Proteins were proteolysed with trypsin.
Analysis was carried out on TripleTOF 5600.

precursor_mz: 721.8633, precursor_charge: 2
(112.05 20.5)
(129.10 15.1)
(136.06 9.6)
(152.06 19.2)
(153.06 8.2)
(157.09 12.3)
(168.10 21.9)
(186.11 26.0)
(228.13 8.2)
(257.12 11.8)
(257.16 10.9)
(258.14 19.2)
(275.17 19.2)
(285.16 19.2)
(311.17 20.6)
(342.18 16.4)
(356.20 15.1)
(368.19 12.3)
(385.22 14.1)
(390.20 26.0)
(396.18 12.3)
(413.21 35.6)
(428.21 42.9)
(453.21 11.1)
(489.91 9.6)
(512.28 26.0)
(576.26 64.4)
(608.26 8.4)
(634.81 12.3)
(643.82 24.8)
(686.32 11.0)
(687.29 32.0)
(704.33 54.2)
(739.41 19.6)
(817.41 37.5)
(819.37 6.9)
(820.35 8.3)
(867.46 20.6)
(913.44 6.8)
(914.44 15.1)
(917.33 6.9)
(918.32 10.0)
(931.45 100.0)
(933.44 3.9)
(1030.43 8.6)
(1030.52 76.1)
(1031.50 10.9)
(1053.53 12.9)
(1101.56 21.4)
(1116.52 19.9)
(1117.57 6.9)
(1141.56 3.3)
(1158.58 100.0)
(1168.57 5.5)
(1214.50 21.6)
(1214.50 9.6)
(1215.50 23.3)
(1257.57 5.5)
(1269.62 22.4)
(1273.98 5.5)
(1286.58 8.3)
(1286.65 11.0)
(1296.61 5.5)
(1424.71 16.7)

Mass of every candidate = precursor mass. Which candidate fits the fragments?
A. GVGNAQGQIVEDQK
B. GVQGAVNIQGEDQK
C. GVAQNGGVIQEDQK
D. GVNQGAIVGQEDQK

Answer: B
Looking at matched b and y ions, we get 8 for A, 21 for B, 9 for C and 10 for D.

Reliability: 99%
Marked peaks: 931.45 -> y8 | 1158.58 -> y11 | 1030.52 -> y9 | 576.26 -> y5 | 704.33 -> y6 | 428.21 -> int. IQGE | 817.41 -> y7 | 413.21 -> b5 | 687.29 -> y6-NH3 | 390.20 -> y3 | 512.28 -> b6 | 643.82 -> y12++ | 1269.62 -> y12-NH3 | 1101.56 -> y10 | 867.46 -> b9 | 739.41 -> b8 | 258.14 -> y2-NH3 | 275.17 -> y2 | 285.16 -> b3 | 342.18 -> b4 | 914.44 -> y8-NH3 | 385.22 -> a5 | 1053.53 -> b11 | 157.09 -> b2 | 396.18 -> b5-NH3 | 634.81 -> y12-H2O++ | 686.32 -> y6-H2O | 1286.65 -> y12 | 257.16 -> a3 | 228.13 -> int. VQ | 913.44 -> y8-H2O | 1168.57 -> b12 | 1296.61 -> b13 | 1141.56 -> y11-NH3